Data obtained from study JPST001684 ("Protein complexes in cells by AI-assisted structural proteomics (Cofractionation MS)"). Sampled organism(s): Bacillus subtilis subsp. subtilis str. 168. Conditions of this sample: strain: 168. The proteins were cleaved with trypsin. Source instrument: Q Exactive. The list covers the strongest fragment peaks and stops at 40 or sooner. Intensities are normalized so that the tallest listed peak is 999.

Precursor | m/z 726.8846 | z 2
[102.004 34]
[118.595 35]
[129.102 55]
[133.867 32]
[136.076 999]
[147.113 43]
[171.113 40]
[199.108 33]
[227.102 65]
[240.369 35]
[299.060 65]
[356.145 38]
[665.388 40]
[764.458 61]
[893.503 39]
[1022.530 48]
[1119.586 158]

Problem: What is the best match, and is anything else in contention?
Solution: LGYPEEVYELLK
Confidence: 99%

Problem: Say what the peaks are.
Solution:
y1 +K 147.113
y5 665.388
y6 +V 764.458
y7 +E 893.503
y8 +E 1022.530
y9 +P 1119.586
b2 +LG 171.113
y1-18 129.102
int. PE-28 199.108
int. PE 227.102
int. PEE 356.145
imm(Y) 136.076

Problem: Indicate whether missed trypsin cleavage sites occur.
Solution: Zero missed sites.